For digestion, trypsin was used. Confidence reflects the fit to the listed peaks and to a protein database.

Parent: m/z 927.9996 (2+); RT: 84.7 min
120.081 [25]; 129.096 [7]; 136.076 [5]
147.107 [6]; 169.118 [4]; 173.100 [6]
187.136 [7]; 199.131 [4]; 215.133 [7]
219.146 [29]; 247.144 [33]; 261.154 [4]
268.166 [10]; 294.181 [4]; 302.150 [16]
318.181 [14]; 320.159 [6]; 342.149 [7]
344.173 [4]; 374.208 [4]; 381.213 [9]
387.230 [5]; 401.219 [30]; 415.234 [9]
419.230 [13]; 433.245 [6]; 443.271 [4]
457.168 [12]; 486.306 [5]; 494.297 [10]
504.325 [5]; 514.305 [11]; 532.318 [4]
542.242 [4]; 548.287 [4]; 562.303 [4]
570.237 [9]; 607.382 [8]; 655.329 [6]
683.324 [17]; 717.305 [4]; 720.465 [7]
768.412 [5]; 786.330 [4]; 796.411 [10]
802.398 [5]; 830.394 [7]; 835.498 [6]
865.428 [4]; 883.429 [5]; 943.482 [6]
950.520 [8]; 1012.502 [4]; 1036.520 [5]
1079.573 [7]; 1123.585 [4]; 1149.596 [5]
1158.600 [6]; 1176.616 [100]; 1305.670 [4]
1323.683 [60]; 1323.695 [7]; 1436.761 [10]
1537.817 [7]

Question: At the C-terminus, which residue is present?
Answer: Residue: lysine (K).

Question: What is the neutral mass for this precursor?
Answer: M = (m/z − 1.00728) × 2 = 1853.985 Da.

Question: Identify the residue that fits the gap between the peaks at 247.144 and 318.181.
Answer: gap=71.037; residue=alanine (A); residue mass=71.037

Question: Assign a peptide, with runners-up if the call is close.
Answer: VFATIFPEDDLLLSFK
Estimated confidence: 99%

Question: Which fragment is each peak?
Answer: 294.181 y2, 381.213 y3, 494.297 y4, 607.382 y5, 720.465 y6, 835.498 y7, 950.520 y8, 1079.573 y9, 1176.616 y10, 1323.683 y11, 1436.761 y12, 1537.817 y13, 247.144 b2, 318.181 b3, 419.230 b4, 532.318 b5, 1158.600 y10-H2O, 1305.670 y11-H2O, 796.411 y14-NH3^2, 401.219 b4-H2O, 514.305 b5-H2O, 302.150 internal FAT-H2O, 320.159 internal FAT, 433.245 internal FATI, 570.237 internal PEDDL, 683.324 internal PEDDLL, 120.081 imm(F)